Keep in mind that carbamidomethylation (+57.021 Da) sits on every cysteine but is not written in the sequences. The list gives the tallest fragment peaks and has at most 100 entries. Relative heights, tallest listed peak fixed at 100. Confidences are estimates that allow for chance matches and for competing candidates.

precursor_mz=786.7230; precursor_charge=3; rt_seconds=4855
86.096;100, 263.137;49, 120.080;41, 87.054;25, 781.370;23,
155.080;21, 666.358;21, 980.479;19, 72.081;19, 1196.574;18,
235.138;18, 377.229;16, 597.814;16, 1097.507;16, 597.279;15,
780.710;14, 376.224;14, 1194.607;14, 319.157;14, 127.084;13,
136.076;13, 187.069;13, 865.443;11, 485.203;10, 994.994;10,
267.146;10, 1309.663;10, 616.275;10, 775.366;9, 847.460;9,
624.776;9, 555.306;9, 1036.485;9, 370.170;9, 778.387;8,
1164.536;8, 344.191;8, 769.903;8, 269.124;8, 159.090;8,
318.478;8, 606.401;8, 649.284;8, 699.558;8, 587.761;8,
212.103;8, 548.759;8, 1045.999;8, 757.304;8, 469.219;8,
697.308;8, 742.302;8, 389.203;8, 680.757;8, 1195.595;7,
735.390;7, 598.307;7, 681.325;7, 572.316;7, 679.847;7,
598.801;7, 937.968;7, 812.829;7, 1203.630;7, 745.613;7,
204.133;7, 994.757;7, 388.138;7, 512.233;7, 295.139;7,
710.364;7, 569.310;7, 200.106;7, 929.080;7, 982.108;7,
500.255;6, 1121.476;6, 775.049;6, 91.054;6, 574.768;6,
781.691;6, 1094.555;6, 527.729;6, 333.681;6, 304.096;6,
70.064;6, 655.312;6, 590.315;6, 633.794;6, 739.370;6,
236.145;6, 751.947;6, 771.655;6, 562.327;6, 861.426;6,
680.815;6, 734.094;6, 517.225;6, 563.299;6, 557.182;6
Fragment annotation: 204.133 y2, 319.157 y3, 569.310 y5, 666.358 y6, 333.681 y6(2+), 865.443 y8, 980.479 y9, 1194.607 y11, 597.814 y11(2+), 994.994 y18(2+), 155.080 b2, 269.124 b3, 370.170 b4, 485.203 b5, 757.304 b8, 1164.536 b11, 389.203 y7-NH3(2+), 1097.507 b21-H2O(2+), 780.710 prec-H2O(3+), 70.064 P immonium, 86.096 L/I immonium, 87.054 N immonium, 120.080 F immonium
Candidate: GPNTN[+0.9840]GSQFFITLDAQPHLDGK
Reliability: toss-up, 45%
Other possibilities: GPNTNGSQ[+0.9840]FFITLDAQPHLDGK [long shot, 30%]
These differ only in where the modification sits.
Neutral mass: 2357.147 Da

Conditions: Sample source (organism): Haloferax mediterranei ATCC 33500. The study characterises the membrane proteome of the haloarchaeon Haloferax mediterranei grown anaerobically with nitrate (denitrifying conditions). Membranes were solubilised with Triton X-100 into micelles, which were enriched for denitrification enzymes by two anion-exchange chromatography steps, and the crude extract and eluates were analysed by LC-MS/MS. Experimental condition: strain: R-4 (ATCC 33500); material: membrane fraction (detergent micelles); genotype: wild type; treatment: anaerobic with 50 mM nitrate (denitrifying); time: 6 days anaerobic incubation; medium: 20% salt water with 0.5% yeast extract; extract: Triton X-100 solubilised membrane proteins; method: reversed-phase peptide LC, positive ESI QTOF, Auto MS/MS. The sample was digested using trypsin. Ion dissociation was performed by CID.